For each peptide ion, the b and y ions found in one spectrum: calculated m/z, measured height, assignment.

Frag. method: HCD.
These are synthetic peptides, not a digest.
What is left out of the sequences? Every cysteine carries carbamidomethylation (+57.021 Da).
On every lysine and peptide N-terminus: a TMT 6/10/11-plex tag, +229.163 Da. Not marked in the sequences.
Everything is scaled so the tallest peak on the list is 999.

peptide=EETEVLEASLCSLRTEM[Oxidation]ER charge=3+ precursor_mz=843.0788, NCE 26
175.119	799	y1+
304.162	100	y2+
359.213	300	b1+
488.255	300	b2+
718.346	699	b4+
734.848	100	y12++
817.414	999	b5+
923.975	100	b14++
930.498	400	b6+
1020.490	200	y17++
1039.020	300	b16++
1059.541	400	b7+
1130.578	200	b8+
1177.059	200	b18++
1217.610	100	b9+

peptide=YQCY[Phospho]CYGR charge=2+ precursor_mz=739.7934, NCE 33
175.119	999	y1+
232.140	480	y2+
393.234	869	b1+
395.204	200	y3+
521.292	559	b2+
555.234	190	y4+
681.323	380	b3+
798.264	90	y5+
924.352	320	b4+
958.295	390	y6+
1084.383	529	b5+
1086.353	120	y7+
1247.446	330	b6+
1304.468	500	b7+

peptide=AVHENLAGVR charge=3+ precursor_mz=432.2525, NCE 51
175.119	240	y1+
269.171	50	b3++
274.187	10	y2+
301.207	999	b1+
331.209	50	y3+
333.692	20	b4++
390.714	10	b5++
400.276	579	b2+
402.246	60	y4+
515.330	20	y5+
537.335	50	b3+

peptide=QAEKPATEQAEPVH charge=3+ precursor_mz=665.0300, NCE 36
156.077	999	y1+
255.145	50	y2+
352.198	300	y3+
358.229	60	b1+
429.266	20	b2+
458.287	180	b4++
542.332	110	b6++
558.308	40	b3+
592.856	80	b7++
657.377	190	b8++
721.406	370	b9++
756.925	480	b10++
821.446	929	b11++
869.972	250	b12++
915.566	40	b4+
919.507	220	b13++

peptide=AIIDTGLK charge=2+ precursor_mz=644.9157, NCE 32
301.207	589	b1+
376.276	400	y1+
414.291	619	b2+
489.360	80	y2+
527.375	330	b3+
546.381	260	y3+
642.402	949	b4+
647.429	999	y4+
743.450	140	b5+
762.456	480	y5+
800.472	150	b6+
875.540	559	y6+
913.556	210	b7+
988.624	390	y7+